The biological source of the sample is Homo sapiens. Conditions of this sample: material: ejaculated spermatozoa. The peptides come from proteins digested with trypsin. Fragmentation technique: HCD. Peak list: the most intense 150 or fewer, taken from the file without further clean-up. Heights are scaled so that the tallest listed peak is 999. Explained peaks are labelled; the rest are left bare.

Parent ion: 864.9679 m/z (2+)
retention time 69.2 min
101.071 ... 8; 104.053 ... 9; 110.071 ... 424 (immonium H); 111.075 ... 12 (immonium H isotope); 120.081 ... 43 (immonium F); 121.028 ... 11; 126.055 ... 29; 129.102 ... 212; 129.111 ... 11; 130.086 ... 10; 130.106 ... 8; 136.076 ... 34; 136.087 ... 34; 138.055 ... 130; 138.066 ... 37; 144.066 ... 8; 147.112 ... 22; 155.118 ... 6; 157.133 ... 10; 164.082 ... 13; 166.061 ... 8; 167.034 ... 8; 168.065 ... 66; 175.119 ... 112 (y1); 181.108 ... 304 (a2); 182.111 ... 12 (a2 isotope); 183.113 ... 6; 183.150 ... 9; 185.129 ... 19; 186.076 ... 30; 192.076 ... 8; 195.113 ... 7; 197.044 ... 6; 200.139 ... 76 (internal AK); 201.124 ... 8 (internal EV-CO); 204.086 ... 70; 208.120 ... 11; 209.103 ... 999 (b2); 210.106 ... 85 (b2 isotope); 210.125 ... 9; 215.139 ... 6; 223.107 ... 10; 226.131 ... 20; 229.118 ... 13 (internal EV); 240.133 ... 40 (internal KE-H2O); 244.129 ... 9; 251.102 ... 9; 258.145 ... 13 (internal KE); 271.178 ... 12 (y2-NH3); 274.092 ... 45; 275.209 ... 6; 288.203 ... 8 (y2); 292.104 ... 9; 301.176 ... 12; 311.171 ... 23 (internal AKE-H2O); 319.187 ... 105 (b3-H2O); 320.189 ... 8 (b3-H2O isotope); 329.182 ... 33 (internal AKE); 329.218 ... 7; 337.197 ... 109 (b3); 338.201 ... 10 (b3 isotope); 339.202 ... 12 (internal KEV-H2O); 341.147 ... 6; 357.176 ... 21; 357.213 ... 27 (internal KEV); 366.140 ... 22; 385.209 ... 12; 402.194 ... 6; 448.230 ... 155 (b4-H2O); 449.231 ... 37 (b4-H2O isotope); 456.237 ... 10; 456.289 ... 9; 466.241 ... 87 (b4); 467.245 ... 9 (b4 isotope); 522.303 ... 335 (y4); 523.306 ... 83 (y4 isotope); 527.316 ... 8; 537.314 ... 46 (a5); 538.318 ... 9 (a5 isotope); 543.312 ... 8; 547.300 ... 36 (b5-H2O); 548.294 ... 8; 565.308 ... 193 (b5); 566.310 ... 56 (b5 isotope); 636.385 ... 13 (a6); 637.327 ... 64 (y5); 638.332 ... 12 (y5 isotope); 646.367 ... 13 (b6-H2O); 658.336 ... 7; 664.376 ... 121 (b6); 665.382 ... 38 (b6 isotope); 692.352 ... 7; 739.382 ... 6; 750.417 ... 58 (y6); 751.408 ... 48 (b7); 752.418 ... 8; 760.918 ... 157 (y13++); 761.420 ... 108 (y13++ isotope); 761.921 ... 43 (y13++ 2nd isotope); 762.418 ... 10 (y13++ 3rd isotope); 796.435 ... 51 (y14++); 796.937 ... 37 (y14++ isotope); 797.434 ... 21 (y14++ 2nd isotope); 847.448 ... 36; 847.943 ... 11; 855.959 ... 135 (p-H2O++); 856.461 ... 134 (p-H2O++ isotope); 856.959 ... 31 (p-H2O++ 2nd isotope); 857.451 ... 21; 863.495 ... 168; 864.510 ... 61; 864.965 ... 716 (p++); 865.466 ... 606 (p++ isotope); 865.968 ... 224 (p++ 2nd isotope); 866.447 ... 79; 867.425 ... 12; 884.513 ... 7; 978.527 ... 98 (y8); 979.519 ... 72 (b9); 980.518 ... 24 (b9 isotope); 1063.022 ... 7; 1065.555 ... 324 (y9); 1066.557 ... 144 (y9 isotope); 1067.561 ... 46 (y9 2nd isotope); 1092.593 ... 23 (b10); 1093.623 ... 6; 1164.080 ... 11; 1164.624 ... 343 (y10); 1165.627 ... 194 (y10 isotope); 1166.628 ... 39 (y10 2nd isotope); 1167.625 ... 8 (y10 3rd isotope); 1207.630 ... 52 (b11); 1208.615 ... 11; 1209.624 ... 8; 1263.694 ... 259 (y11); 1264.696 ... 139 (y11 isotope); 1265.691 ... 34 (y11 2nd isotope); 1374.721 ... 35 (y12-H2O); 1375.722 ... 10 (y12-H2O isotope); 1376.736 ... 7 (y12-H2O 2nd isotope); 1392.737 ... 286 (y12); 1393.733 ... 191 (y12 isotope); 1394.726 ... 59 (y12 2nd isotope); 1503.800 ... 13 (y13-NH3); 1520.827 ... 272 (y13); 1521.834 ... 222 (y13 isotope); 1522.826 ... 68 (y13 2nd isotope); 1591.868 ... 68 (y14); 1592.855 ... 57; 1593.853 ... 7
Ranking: {"HAKEVVSDLIDSFLR": "confident, 99%"}
PTMs: none
Calculated mass: 1727.9206 Da
Share of listed intensity explained: 85%
Protein's organism: Homo sapiens
Measured neutral mass: 1727.921 Da